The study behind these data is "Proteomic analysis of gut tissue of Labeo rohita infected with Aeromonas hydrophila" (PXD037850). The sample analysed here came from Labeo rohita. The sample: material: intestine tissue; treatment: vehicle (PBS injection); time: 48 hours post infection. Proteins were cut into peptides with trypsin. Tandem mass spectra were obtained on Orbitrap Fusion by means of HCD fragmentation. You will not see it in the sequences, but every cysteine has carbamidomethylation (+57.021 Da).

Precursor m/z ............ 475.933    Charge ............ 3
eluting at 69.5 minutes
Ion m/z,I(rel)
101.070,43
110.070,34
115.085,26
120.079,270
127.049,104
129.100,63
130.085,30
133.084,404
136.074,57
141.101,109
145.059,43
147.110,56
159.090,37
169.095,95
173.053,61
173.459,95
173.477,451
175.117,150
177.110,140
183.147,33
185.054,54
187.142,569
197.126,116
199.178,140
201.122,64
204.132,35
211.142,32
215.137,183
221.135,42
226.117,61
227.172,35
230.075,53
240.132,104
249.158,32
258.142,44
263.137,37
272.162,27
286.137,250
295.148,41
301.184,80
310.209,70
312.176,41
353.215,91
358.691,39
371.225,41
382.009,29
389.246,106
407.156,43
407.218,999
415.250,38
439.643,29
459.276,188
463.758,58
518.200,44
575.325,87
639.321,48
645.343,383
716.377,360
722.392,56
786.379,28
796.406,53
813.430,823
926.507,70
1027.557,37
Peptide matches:
* GDLITLPAGIYHR, probability 99%
Modified residues: none
Monoisotopic mass: 1424.7776 Da
Intensity explained: 62%
Bonds covered: 9 of 12
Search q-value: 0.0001
Protein match: 1,2-dihydroxy-3-keto-5-methylthiopentene dioxygenase (H4Q32_011528, A0ABQ8LVV5)
Location: 124-136
Residues whose order the peaks leave open: G1-D2, G9-Y11
Labelled peaks: y1 175.117 | y2 312.176 | y5 645.343 | y6 716.377 | y6++ 358.691 | y7 813.430 | y7++ 407.218 | y8 926.507 | y8++ 463.758 | y9 1027.557 | b2 173.053 | b3 286.137 | y2-NH3 295.148 | y7-NH3 796.406 | a2 145.059 | a3 258.142 | int. PA-CO 141.101 | int. PA 169.095 | int. LP-CO 183.147 | int. IT-CO 187.142 | int. IT-H2O 197.126 | int. LI-CO 199.178 | int. LP 211.142 | int. IT 215.137 | int. PAG 226.117 | int. LI 227.172 | int. PAGIYH 639.321 | imm H 110.070 | imm Y 136.074